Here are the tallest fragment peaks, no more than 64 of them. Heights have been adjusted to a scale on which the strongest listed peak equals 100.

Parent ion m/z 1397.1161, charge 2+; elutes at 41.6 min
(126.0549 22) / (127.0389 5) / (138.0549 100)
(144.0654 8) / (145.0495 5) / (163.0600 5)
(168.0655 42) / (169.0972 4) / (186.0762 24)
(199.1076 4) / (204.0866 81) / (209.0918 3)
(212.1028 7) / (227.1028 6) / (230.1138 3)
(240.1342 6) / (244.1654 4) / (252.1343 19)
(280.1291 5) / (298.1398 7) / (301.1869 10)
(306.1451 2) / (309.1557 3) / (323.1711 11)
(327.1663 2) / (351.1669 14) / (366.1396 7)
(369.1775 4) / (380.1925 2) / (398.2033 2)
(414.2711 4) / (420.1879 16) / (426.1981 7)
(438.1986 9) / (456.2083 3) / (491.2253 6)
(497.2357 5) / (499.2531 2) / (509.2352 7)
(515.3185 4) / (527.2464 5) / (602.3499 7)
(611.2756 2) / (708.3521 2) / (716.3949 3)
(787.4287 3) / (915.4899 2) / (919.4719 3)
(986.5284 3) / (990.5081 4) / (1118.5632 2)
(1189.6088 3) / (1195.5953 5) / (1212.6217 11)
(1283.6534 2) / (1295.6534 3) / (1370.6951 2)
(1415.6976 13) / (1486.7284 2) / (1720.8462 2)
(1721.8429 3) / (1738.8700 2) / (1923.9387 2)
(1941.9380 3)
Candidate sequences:
1) EPAASAPEAQAN(+1054.37)STLGPK - fairly confident, 90%
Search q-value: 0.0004; Protein match: Protein disulfide-isomerase A2 (Pdia2, D3Z6P0); Location: 507-524; Organism: Mus musculus; Precursor neutral mass: 2792.218 Da; Order taken from the database: E1-P2, P7-E8, P17-K18
Marked peaks:
ox HexNAc fragment: 138.0549
ox HexNAc fragment: 144.0654
ox HexNAc-2H2O: 168.0655
int PA: 169.0972
ox HexNAc-H2O: 186.0762
a2: 199.1076
ox HexNAc: 204.0866
b2-H2O: 209.0918
int AAS-H2O: 212.1028
b2: 227.1028
int AAS: 230.1138
int PAA: 240.1342
y2: 244.1654
b3-H2O: 280.1291
b3: 298.1398
y3: 301.1869
int PAAS: 327.1663
b4-H2O: 351.1669
ox HexHexNAc: 366.1396
b4: 369.1775
int PAASA: 398.2033
y4: 414.2711
int PEAQ: 426.1981
b5-H2O: 438.1986
b5: 456.2083
int PEAQA: 497.2357
a6: 499.2531
b6-H2O: 509.2352
y5: 515.3185
b6: 527.2464
y6: 602.3499
int PEAQAN: 611.2756
y7: 716.3949
y8: 787.4287
y9: 915.4899
y10: 986.5284
y12-NH3: 1195.5953
y12: 1212.6217
y13: 1283.6534
y14: 1370.6951
Y0: 1738.8700
Y1: 1941.9380

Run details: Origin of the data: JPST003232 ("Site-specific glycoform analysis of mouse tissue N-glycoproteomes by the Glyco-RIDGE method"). Organism: Mus musculus. Sample conditions: material: pancreas. Proteins were subjected to digestion with trypsin. Tandem mass spectra were obtained on LTQ Orbitrap Velos.